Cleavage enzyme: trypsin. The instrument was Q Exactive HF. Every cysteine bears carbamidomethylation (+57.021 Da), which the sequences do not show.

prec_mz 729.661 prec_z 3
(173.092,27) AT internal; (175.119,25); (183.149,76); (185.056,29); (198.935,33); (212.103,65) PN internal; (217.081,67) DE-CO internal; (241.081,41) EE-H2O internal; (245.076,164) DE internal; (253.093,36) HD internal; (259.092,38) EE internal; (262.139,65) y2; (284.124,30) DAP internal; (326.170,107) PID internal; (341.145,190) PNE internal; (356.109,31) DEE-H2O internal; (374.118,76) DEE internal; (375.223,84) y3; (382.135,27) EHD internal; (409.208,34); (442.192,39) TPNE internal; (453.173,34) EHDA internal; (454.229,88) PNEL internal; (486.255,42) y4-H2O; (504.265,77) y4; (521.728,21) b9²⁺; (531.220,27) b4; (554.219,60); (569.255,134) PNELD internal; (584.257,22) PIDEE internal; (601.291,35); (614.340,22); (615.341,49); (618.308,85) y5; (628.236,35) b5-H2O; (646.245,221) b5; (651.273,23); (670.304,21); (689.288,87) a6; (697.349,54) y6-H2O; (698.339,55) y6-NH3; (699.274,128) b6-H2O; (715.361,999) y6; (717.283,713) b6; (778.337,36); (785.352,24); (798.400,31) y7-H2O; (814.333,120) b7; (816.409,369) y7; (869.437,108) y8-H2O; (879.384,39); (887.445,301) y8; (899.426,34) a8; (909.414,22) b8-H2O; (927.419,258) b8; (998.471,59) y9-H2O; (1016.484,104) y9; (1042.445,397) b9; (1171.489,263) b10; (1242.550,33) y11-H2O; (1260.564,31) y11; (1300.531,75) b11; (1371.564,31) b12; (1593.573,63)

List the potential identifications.
YTEHDAPIDEEATPNELDK
ID confidence: 99%

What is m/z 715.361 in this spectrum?
The peak at m/z 715.361 is the ion y6, which here means the last 6 residues (PNELDK), charge 1+.

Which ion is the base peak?
The ion at m/z 715.361 is y6, corresponding to the last 6 residues (PNELDK), charge 1+.

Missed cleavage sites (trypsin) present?
No site was missed.

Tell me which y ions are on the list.
y2, y3, y4, y5, y6, y7, y8, y9 and y11.